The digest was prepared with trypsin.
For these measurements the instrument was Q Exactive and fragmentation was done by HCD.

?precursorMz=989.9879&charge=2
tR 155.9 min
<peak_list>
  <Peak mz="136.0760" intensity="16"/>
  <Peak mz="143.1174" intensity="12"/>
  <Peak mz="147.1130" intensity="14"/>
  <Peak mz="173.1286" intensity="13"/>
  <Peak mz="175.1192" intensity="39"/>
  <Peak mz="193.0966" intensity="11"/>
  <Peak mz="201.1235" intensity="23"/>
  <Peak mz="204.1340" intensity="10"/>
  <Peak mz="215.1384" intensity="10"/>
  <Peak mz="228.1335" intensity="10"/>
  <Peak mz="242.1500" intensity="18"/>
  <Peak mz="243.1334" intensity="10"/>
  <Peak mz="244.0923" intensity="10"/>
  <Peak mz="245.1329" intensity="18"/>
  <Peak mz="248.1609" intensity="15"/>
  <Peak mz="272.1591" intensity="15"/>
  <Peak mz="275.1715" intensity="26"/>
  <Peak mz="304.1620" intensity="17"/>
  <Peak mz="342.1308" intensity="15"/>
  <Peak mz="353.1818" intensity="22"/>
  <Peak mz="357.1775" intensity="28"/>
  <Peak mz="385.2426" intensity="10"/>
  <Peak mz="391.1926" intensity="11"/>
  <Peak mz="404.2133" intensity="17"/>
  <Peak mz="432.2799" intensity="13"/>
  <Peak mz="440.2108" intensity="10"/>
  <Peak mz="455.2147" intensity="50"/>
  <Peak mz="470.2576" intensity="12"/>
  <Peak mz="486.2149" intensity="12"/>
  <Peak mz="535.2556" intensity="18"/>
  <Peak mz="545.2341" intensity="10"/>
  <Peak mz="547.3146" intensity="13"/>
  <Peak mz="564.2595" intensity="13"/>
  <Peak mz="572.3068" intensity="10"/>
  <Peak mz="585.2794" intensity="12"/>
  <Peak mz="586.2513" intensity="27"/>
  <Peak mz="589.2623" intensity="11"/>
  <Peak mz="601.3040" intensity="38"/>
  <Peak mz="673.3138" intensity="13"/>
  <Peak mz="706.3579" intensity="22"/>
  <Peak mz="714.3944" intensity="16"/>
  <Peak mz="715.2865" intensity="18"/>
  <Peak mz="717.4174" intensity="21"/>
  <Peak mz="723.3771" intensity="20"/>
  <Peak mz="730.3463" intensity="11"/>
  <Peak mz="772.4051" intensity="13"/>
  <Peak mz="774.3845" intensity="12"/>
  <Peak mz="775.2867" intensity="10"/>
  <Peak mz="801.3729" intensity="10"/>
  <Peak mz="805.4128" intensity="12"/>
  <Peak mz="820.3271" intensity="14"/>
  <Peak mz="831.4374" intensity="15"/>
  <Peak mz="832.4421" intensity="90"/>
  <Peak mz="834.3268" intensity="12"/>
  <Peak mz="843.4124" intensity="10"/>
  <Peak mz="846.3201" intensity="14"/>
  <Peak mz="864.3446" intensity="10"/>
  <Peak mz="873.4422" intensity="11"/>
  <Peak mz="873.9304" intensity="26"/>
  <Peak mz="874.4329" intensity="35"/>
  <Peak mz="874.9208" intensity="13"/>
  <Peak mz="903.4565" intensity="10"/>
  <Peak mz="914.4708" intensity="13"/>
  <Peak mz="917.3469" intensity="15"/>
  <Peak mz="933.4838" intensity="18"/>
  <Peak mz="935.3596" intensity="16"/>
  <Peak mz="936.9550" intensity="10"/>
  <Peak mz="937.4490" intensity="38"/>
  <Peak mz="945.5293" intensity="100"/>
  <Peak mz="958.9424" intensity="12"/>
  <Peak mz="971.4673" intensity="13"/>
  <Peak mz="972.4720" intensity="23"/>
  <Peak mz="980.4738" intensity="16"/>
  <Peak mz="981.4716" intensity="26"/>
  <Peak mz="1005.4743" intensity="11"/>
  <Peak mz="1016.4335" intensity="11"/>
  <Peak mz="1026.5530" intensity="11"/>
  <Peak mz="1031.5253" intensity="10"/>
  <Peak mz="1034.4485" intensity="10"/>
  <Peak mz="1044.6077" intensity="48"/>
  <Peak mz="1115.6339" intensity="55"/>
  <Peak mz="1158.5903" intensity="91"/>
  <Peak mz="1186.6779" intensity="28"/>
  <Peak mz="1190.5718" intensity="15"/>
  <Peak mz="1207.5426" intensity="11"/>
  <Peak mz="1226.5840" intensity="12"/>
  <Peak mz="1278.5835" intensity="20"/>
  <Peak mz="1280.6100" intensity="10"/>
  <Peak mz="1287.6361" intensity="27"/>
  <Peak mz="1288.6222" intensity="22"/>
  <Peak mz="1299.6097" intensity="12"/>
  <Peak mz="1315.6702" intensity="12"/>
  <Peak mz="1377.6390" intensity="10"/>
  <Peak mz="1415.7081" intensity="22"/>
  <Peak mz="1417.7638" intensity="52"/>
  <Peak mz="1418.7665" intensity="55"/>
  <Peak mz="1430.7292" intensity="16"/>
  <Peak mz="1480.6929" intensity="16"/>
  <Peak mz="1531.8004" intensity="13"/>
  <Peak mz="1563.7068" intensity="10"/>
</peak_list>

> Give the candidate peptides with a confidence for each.
1) SLSC[+57.0215]TDEAAVIN[+0.9840]AVDAITK	99%

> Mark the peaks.
| m/z | ion |
|---|---|
| 147.1130 | y1 |
| 248.1609 | y2 |
| 432.2799 | y4 |
| 547.3146 | y5 |
| 717.4174 | y7 |
| 832.4421 | y8 |
| 945.5293 | y9 |
| 1044.6077 | y10 |
| 1115.6339 | y11 |
| 1186.6779 | y12 |
| 1430.7292 | y14 |
| 1531.8004 | y15 |
| 201.1235 | b2 |
| 864.3446 | b8 |
| 1034.4485 | b10 |
| 775.2867 | b7-H2O |
| 1016.4335 | b10-H2O |
| 173.1286 | a2 |
| 981.4716 | prec-NH3 2+ |
| 242.1500 | int(AAV) |
| 357.1775 | int(AVDA) |

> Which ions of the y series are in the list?
y1, y2, y4, y5, y7, y8, y9, y10, y11, y12, y14 and y15.

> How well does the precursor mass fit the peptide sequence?
The expected m/z is 989.9855, making the error +2.4 ppm.

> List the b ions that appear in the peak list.
b2, b8 and b10.